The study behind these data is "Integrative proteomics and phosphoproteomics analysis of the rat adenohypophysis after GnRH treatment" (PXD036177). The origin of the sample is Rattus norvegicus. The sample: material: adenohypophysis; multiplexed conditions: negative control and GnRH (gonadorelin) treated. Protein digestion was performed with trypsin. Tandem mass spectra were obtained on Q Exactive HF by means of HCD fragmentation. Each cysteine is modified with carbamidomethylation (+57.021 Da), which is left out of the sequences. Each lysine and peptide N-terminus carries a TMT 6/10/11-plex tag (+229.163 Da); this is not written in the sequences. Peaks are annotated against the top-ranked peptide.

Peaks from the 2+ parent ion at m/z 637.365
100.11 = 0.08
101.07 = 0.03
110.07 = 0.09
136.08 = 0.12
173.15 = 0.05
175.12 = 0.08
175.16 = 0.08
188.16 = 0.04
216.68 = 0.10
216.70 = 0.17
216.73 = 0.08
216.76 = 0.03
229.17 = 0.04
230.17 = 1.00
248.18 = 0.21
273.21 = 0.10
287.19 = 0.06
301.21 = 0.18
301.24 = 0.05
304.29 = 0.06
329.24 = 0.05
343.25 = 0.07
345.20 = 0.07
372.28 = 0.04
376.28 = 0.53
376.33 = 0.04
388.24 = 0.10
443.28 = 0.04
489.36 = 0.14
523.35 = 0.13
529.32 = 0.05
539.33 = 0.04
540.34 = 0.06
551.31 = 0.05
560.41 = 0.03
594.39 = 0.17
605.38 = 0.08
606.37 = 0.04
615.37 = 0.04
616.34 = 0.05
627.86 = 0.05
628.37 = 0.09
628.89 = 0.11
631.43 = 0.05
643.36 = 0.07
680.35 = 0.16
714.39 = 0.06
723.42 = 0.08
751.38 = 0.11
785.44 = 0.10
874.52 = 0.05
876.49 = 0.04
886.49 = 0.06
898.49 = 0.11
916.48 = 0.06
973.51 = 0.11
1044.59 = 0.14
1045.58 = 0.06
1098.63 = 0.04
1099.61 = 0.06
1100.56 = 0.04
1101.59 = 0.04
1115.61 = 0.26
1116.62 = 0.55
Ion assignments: y_1+ = 376.28; y_2+ = 523.35; y_3+ = 594.39; y_4+ = 723.42; y_5+ = 886.49; y_6+ = 973.51; b_1+ = 301.21; b_2+ = 388.24; b_3+ = 551.31; b_4+ = 680.35; b_5+ = 751.38; a_1+ = 273.21; precursor-H2O++ = 628.37; immonium Y = 136.08; cleaved tag = 230.17
Sequence: ASYEAFK [very high, 99%]
PTMs: only the fixed ones | Calculated monoisotopic mass: 1272.7120 Da | Cleavages seen: 6 of 6 | From protein: Inhibitor of growth protein 3 (Ing3, Q498T3) | Position in protein: 250-256 | Order not shown by the fragments: none